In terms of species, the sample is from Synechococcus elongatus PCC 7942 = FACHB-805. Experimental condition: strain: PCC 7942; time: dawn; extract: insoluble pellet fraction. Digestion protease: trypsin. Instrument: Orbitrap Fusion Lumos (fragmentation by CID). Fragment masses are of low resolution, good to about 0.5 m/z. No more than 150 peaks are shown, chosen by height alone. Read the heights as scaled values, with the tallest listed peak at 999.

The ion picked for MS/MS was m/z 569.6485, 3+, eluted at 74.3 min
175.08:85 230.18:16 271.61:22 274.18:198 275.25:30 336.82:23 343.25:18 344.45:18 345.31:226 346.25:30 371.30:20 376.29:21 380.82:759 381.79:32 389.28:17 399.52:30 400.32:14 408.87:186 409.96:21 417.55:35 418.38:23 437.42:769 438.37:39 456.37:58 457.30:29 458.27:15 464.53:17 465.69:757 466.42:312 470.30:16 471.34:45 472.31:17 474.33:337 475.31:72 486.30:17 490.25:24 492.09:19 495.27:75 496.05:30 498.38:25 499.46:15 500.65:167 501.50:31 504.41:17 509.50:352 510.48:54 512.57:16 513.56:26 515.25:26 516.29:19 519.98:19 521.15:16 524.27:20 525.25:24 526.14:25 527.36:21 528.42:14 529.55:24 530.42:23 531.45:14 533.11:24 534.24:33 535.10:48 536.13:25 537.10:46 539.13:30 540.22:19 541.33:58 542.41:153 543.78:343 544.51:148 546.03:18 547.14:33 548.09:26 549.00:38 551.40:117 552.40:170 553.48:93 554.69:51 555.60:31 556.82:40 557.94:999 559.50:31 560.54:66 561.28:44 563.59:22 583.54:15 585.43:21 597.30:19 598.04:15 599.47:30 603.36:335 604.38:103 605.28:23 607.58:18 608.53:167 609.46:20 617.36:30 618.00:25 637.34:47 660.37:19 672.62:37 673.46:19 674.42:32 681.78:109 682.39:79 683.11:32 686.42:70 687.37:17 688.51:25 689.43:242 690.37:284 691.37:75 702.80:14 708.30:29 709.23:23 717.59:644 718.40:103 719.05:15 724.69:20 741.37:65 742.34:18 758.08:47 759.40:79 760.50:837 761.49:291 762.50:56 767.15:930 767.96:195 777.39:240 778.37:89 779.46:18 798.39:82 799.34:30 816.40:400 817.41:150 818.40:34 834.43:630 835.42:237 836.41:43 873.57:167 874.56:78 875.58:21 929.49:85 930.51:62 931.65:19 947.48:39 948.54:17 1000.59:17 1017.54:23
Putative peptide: (tmt)-QIAFALGSSEEAVR
Match confidence: 0.99
Mods: a TMT 6/10/11-plex tag on the N-terminus | Calculated monoisotopic mass: 1705.9202 Da | Share of listed intensity explained: 58% | Bond coverage: 12 of 13 | Source protein: Carbamoyl phosphate synthase large chain (carB, Q31QC6)
Matched peaks: 175.08: y1, 274.18: y2, 345.31: y3, 408.87: y8-H2O++, 437.42: b6++, 465.69: b7++, 471.34: b2, 472.31: b2 M+1, 474.33: y4, 475.31: y4 M+1, 509.50: b8++, 542.41: b3, 543.78: b9-H2O++, 603.36: y5, 604.38: y5 M+1, 608.53: b10-H2O++, 681.78: b11++, 689.43: b4, 690.37: y6, 691.37: y6 M+1, 717.59: b12++, 760.50: b5, 761.49: b5 M+1, 767.15: b13++, 777.39: y7, 778.37: y7 M+1, 834.43: y8, 835.42: y8 M+1, 873.57: b6, 874.56: b6 M+1, 929.49: y9-H2O, 947.48: y9, 948.54: y9 M+1, 1017.54: b8